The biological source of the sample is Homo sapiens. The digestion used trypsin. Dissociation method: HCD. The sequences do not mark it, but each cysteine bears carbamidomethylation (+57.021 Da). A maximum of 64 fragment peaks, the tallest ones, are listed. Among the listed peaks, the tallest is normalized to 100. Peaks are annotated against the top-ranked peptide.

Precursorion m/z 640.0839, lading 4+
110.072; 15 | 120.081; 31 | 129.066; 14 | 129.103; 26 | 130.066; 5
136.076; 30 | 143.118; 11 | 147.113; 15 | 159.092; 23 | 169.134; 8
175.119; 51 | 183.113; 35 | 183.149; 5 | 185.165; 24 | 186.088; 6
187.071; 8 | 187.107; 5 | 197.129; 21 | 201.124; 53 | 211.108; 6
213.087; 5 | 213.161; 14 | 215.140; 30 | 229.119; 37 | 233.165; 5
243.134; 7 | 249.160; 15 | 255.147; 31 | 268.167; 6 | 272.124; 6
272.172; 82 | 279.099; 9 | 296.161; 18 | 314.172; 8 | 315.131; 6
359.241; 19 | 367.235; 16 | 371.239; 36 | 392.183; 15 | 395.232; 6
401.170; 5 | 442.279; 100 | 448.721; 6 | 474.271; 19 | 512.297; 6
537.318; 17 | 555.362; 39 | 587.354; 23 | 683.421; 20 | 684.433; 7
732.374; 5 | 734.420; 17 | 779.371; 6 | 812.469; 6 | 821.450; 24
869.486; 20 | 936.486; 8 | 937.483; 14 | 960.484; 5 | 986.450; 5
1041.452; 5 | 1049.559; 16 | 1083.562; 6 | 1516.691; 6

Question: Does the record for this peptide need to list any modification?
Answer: No, nothing to report.

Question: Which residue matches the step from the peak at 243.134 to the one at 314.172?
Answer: Observed 71.038, residue mass 71.037, matched to alanine (A).

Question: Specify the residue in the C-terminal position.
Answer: It is arginine (R).

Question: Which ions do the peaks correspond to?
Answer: y1 +R 175.119, y2 +P 272.172, y3 +V 371.239, y4 +A 442.279, y5 +I 555.362, y6 +Q 683.421, y7 +E 812.469, y8 +G 869.486, b2 +EI 243.134, b3 +A 314.172, b10 986.450, y2-NH3 255.147, b3-H2O 296.161, b4-H2O 395.232, a2 215.140, internal VP-CO 169.134, internal IV-CO 185.165, internal GQ 186.088, internal EG 187.071, internal VP 197.129, internal IV 213.161, internal AVP 268.167, internal VGD 272.124, internal YD 279.099, internal EGQ 315.131, internal IYD 392.183, internal DVGE 401.170, Imm-Y 136.076

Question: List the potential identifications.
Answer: EIAVGDSEGQIVIYDVGEQIAVPR 0.99

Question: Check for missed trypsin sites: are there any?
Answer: Missed cleavages: none.

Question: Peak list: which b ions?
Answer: b2, b3 and b10.

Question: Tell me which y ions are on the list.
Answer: y1, y2, y3, y4, y5, y6, y7 and y8.

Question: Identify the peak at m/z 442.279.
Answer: m/z 442.279 = y4; the last 4 residues (AVPR), charge 1+.